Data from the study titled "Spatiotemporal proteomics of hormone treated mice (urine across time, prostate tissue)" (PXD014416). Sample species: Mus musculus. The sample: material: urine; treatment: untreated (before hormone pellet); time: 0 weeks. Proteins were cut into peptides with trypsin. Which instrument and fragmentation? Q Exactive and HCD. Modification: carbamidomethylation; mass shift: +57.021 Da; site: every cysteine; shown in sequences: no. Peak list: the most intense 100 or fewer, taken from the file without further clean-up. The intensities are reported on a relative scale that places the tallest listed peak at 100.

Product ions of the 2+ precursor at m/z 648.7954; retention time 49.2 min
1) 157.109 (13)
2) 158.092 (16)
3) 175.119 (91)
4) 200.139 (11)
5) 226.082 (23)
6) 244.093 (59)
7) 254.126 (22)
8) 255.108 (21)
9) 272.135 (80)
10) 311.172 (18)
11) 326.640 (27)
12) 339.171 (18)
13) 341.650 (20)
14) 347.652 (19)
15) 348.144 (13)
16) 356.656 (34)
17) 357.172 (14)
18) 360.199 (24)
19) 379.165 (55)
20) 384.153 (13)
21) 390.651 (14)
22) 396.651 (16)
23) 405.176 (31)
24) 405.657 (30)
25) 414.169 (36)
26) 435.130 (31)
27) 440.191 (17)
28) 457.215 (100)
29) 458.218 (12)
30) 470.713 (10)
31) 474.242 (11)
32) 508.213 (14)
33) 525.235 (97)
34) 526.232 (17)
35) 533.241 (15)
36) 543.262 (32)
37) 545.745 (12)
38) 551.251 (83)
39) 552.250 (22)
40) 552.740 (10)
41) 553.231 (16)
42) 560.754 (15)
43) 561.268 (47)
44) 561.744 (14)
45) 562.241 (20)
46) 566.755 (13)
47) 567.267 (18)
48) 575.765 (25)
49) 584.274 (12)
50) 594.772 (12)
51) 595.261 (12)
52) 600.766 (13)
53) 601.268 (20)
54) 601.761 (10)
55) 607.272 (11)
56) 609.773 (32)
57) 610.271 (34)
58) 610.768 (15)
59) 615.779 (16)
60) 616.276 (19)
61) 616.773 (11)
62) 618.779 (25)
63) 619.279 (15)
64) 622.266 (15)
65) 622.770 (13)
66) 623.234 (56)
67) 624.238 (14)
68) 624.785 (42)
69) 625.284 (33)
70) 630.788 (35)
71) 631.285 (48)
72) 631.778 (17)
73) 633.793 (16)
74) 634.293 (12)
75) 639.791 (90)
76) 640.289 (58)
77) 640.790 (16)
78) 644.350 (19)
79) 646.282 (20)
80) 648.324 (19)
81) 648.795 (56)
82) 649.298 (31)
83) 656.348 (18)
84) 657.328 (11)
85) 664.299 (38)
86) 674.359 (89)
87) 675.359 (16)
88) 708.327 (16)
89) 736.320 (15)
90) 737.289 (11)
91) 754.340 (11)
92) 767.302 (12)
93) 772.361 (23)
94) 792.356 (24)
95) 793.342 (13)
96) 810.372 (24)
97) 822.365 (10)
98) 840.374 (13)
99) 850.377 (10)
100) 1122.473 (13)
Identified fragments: 157.11 -> y1-H2O, 158.09 -> y1-NH3, 175.12 -> y1, 226.08 -> b2-H2O, 244.09 -> b2, 272.14 -> y2-NH3, 339.17 -> b3-H2O, 357.17 -> b3, 360.20 -> y3, 405.66 -> y7-NH3++, 414.17 -> y7++, 457.22 -> y4-NH3, 458.22 -> y4-NH3 13C, 470.71 -> y8++, 474.24 -> y4, 543.26 -> y5-H2O, 561.27 -> y5, 575.77 -> y10-NH3++, 584.27 -> y10++, 623.23 -> b5, 624.24 -> b5 13C, 639.79 -> parent-H2O++, 640.29 -> parent-H2O++ 13C, 640.79 -> parent-H2O++ 13C2, 648.80 -> parent++, 649.30 -> parent++ 13C, 656.35 -> y6-H2O, 657.33 -> y6-NH3, 674.36 -> y6, 675.36 -> y6 13C, 708.33 -> a6, 736.32 -> b6, 1122.47 -> b10
Putative IDs:
* ENIIDLSNANR with a calcium ion in place of two protons (+37.947 Da) (unlocalised) [90%]